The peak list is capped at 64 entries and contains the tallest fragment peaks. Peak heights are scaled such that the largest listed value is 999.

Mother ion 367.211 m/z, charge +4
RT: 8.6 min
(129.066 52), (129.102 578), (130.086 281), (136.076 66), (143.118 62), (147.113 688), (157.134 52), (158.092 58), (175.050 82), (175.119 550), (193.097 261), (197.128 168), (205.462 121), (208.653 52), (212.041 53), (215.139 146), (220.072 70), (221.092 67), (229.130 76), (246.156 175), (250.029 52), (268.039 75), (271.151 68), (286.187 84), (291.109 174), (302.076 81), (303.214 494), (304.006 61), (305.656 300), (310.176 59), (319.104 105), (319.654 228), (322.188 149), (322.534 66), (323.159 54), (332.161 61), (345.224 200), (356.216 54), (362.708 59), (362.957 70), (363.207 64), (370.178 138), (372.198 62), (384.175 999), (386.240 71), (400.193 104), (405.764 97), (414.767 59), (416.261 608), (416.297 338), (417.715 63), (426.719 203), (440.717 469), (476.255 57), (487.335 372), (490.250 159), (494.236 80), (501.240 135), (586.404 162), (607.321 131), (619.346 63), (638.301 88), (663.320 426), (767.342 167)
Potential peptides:
1. NRETHEIVALKR (0.99)
Modified residues: none | Calculated mass: 1464.8161 Da | Protein match: Cyclin-dependent kinase 5 (CDK5, Q00535) | Species: Homo sapiens | Precursor neutral mass: 1464.815 Da | Residues whose order the peaks leave open: N1-R2
Explained peaks:
- y1-NH3, 158.09
- y1, 175.12
- y3^2, 208.65
- b2, 271.15
- y2-NH3, 286.19
- y2, 303.21
- b5^2, 319.65
- y8^3, 322.53
- y9^3, 356.22
- precursor-H2O^4, 362.71
- precursor-NH3^4, 362.96
- precursor-NH3^4 iso1, 363.21
- a3, 372.20
- b6^2, 384.18
- b3, 400.19
- y7-H2O^2, 405.76
- y7^2, 414.77
- y3, 416.30
- b7^2, 440.72
- y4, 487.34
- b8^2, 490.25
- b4, 501.24
- y5, 586.40
- b5, 638.30
- b6, 767.34

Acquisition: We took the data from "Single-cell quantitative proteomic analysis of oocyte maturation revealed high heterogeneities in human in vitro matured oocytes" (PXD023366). Organism of origin: Homo sapiens. Sample details: material: oocyte (single cell); time: metaphase II; treatment: in vitro maturation. The protease used was trypsin. Instrument: Q Exactive HF; fragmentation: HCD.